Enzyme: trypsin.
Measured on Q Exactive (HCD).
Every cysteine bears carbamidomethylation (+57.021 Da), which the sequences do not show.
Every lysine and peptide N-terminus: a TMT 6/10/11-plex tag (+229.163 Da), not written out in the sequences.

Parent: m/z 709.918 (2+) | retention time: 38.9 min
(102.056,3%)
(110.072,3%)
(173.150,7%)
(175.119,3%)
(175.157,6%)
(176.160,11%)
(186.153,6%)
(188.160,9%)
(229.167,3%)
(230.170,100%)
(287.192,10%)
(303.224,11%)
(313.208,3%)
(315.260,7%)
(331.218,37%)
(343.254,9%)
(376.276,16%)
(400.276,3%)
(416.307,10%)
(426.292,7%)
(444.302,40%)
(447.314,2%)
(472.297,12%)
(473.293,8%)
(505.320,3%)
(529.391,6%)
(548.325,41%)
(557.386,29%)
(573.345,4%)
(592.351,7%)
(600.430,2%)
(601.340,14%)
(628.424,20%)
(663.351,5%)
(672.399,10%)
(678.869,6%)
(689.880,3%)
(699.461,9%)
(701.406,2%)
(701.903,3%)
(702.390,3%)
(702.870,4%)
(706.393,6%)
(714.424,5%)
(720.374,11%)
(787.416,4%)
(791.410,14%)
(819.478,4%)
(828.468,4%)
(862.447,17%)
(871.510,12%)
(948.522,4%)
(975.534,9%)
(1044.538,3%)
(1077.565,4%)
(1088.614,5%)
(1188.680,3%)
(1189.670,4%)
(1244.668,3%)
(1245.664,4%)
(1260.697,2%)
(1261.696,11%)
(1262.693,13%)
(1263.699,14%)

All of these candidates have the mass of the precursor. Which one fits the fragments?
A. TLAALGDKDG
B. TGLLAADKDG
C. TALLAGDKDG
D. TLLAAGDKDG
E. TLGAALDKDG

D fits best. b and y ions matched in the spectrum: 10 for A, 6 for B, 10 for C, 14 for D and 8 for E.

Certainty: 99%
Fragment annotation: 230.17 tag ion | 303.22 a1+ | 331.22 b1+ | 416.31 a2+ | 426.29 b2-H2O+ | 444.30 b2+ | 473.29 internal-DK | 529.39 a3+ | 548.33 y3+ | 557.39 b3+ | 600.43 a4+ | 628.42 b4+ | 663.35 y4+ | 672.40 b9++ | 699.46 b5+ | 701.41 p-NH3++ | 701.90 p-NH3++ 13C | 720.37 y5+ | 791.41 y6+ | 862.45 y7+ | 871.51 b7+ | 975.53 y8+ | 1088.61 y9+